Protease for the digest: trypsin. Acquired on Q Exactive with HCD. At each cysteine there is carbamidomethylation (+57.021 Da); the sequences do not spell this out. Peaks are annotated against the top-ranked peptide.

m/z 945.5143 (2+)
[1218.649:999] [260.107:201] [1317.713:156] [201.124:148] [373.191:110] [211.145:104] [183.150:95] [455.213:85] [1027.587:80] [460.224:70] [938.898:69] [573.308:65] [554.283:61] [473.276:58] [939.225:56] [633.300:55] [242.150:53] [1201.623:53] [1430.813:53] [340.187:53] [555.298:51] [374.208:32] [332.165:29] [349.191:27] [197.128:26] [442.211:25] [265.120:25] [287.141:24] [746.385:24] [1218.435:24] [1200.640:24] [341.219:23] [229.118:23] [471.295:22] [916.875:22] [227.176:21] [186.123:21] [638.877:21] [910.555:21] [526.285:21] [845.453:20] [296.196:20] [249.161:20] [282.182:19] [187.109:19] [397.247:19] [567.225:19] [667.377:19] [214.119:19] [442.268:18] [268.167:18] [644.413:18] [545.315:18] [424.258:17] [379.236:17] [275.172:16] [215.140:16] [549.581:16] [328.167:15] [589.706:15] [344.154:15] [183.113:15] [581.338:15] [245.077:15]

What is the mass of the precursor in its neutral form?
The value is 1889.014 Da, the product of (m/z − 1.00728) and 2.

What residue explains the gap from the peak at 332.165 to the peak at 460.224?
A residue mass of 128.059, that of glutamine (Q), matches the observed gap of 128.059.

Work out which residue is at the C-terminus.
Arginine, R.

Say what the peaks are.
183.113,b2-H2O
183.150,internal-PI-CO
197.128,internal-VP
201.124,b2
211.145,internal-PI
242.150,internal-QL
260.107,internal-MQ
332.165,b3
341.219,internal-QLV
344.154,y3-NH3
373.191,internal-LMQ
374.208,internal-PIY
442.211,b4-H2O
460.224,b4
473.276,internal-VPIY
545.315,a5
555.298,b5-H2O
573.308,b5
633.300,y6
746.385,y7
845.453,y8
1200.640,y11-H2O
1201.623,y11-NH3
1218.649,y11
1317.713,y12
1430.813,y13

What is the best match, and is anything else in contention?
SLMQLVPIYVLSANGER
Confidence: 0.99
Competing matches: nothing close

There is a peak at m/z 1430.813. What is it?
The signal at m/z 1430.813 corresponds to y13, namely the last 13 residues (LVPIYVLSANGER), charge 1+.

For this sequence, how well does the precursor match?
Taking 945.5113 as the calculated m/z, the error equals +3.2 ppm.

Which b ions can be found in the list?
b2, b3, b4 and b5.

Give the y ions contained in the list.
y6, y7, y8, y11, y12 and y13.